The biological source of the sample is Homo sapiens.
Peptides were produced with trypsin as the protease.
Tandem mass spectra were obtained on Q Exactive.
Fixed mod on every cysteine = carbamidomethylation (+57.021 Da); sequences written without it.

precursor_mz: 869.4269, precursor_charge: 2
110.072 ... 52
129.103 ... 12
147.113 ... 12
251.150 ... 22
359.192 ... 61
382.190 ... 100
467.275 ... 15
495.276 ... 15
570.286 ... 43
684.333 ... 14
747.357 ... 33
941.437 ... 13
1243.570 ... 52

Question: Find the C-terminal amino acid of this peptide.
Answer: K = lysine.

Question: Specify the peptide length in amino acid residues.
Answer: Length: 15 residues.

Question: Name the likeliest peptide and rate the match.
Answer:
  LMHLTSEELNPNPDK 99%

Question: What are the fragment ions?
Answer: imm. H = 110.072, y1-H2O+ = 129.103, y1+ = 147.113, internal HL = 251.150, y3+ = 359.192, b3+ = 382.190, b4+ = 495.276, y5+ = 570.286, y6+ = 684.333, y13++ = 747.357, b8+ = 941.437, y11+ = 1243.570

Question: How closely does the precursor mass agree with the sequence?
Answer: The mass error is -0.6 ppm, as the calculated m/z is 869.4274.